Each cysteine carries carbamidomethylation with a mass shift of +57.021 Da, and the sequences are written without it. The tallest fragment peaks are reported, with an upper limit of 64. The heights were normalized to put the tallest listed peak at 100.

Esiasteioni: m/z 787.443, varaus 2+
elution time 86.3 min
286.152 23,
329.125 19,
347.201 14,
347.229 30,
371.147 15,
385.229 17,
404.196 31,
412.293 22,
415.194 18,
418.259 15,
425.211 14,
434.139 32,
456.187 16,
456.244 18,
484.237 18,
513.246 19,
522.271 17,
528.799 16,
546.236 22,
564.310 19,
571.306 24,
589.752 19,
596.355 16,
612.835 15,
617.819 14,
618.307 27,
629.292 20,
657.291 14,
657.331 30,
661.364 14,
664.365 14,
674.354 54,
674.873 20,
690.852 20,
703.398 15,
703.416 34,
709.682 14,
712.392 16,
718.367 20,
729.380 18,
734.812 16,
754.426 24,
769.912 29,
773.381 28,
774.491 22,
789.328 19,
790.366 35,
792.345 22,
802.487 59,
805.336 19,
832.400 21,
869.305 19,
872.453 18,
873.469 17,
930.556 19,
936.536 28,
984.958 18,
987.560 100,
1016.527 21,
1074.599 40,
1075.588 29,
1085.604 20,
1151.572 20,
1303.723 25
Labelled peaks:
ion	m/z
y3+ +LSK	347.23
y4+ +A	418.26
y6+ +WV	703.42
y7+ +V	802.49
y8+ +Q	930.56
y9+ +G	987.56
y10+ +S	1074.60
y11++ +C	617.82
y12++ +I	674.35
y10-H2O++	528.80
Plausible peptides: {"LIICSGQVWVALSK": "99%"}
Modified residues: only the fixed ones; Elemental formula: C72H120N18O19S; Explained intensity: 26%; Protein: 2-oxoglutarate dehydrogenase, mitochondrial (kgd1, O74378); Species: Schizosaccharomyces pombe; Neutral mass: 1572.871 Da

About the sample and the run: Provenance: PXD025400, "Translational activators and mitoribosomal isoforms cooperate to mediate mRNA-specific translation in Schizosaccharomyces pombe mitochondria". Source organism: Schizosaccharomyces pombe 927. The enzyme used for digestion was trypsin. Spectra were acquired on timsTOF Pro.